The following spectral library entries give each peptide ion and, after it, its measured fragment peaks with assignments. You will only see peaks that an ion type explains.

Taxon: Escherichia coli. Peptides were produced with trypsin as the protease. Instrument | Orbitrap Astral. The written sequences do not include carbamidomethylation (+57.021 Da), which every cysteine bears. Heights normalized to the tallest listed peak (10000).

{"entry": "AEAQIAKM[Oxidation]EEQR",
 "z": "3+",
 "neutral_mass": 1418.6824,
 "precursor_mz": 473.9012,
 "peak_mz": [173.092, 175.119, 183.076, 200.103, 200.139, 201.087, 272.124, 286.150, 303.177, 311.135, 313.186, 329.145, 384.223, 386.700, 400.182, 409.694, 410.185, 418.699, 422.218, 432.219, 445.212, 454.217, 478.761, 501.753, 510.759, 542.790, 561.262, 565.783, 566.276, 574.788, 578.308, 601.302, 601.795, 610.307, 642.829, 644.298, 665.823, 674.829, 708.298, 772.393, 836.393, 843.430, 907.428, 956.513, 1020.509],
 "I": [10000, 671, 1136, 4858, 815, 8394, 895, 255, 2759, 877, 1193, 278, 463, 698, 525, 312, 374, 1422, 637, 840, 286, 3726, 1302, 297, 4712, 278, 950, 1614, 2502, 1069, 4927, 454, 506, 9126, 1017, 1448, 1073, 2883, 2461, 821, 1229, 1230, 2512, 510, 1046],
 "annotation": ["a(2)", "y(1)", "b(2)-H2O", "AQ internal", "AK internal", "b(2)", "b(3)", "y(2)-NH3", "y(2)", "EAQ-H2O internal", "AQI internal", "EAQ internal", "AQIA internal", "y(6)-CH4SO^2", "b(4)", "y(6)-H2O^2", "y(6)-NH3^2", "y(6)^2", "y(7)-CH4SO^2", "y(3)", "y(7)-H2O^2", "y(7)^2", "y(8)-CH4SO^2", "y(8)-H2O^2", "y(8)^2", "y(9)-CH4SO^2", "y(4)", "y(9)-H2O^2", "y(9)-NH3^2", "y(9)^2", "y(10)-CH4SO^2", "y(10)-H2O^2", "y(10)-NH3^2", "y(10)^2", "y(11)-CH4SO^2", "y(5)-CH4SO", "y(11)-H2O^2", "y(11)^2", "y(5)", "y(6)-CH4SO", "y(6)", "y(7)-CH4SO", "y(7)", "y(8)-CH4SO", "y(8)"]}
Assignment confidence: 99%

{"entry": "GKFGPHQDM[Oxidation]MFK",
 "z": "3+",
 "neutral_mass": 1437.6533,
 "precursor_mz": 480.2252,
 "peak_mz": [110.071, 120.081, 129.102, 130.086, 147.113, 169.097, 186.123, 235.119, 276.169, 294.181, 312.665, 315.181, 333.192, 439.207, 444.704, 458.891, 476.703, 493.230, 493.731, 507.727, 508.257, 521.740, 525.229, 553.740, 572.255, 595.275, 618.268, 623.284, 627.273, 687.283, 751.342, 815.341, 888.401],
 "I": [498, 1440, 10000, 1094, 1266, 903, 2720, 339, 323, 1168, 693, 465, 494, 396, 329, 687, 769, 734, 857, 364, 303, 642, 1858, 1479, 416, 2491, 800, 526, 3003, 626, 635, 771, 374],
 "annotation": ["imm. H", "imm. F", "y(1)-H2O", "y(1)-NH3", "y(1)", "b(2)-NH3", "b(2)", "PH internal", "y(2)-H2O", "y(2)", "b(6)^2", "b(3)-H2O", "b(3)", "FGPH internal", "y(7)-CH4SO^2", "precursor-CH4SO^3", "y(7)^2", "y(8)-CH4SO^2", "y(8)-CH4SO^2+i", "b(9)^2", "y(4)-CH4SO", "y(9)-CH4SO^2", "y(8)^2", "y(9)^2", "y(4)", "y(10)-CH4SO^2", "y(10)-H2O^2", "y(5)-CH4SO", "y(10)^2", "y(5)", "y(6)-CH4SO", "y(6)", "y(7)-CH4SO"]}
Assignment confidence: 85%
Next best: GKFGPHQDMM[Oxidation]FK 15%